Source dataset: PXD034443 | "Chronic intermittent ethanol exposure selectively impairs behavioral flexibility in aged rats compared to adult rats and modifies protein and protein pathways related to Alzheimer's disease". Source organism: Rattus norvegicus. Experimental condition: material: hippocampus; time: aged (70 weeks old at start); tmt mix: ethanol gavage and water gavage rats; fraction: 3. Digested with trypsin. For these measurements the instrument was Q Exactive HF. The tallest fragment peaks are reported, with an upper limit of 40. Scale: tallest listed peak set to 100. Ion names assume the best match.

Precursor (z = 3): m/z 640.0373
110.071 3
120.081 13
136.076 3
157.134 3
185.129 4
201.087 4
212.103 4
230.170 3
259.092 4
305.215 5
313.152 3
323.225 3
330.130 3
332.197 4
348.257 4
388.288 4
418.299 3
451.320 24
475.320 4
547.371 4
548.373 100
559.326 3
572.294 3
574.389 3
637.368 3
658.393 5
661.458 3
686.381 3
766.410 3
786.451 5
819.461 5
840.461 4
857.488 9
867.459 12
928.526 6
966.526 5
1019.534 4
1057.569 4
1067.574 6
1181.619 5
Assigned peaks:
451.320 → y1 +K(tmtpro)
548.373 → y2 +P
661.458 → y3 +L
185.129 → b2 +LA
332.197 → b3 +F
559.326 → b5 +LN
658.393 → b6 +V
786.451 → b7 +Q
857.488 → b8 +A
928.526 → b9 +A
1057.569 → b10 +E
840.461 → b8-17
157.134 → a2
201.087 → internal AE
259.092 → internal EE
330.130 → internal AEE
120.081 → imm(F)
305.215 → cleaved tag
Assignment: LAFLNVQAAEEALPK(tmtpro) 99%
PTMs: a TMTpro tag on K15 | Formula: C82[13C]7H145N19[15N]2O25 | Calculated mass: 1917.0896 Da | Precursor mass error: +0.2 ppm | Intensity explained: 69% | Source protein: Glycerol-3-phosphate dehydrogenase, mitochondrial (Gpd2, P35571) | Protein positions: 558-572 | Organism: Rattus norvegicus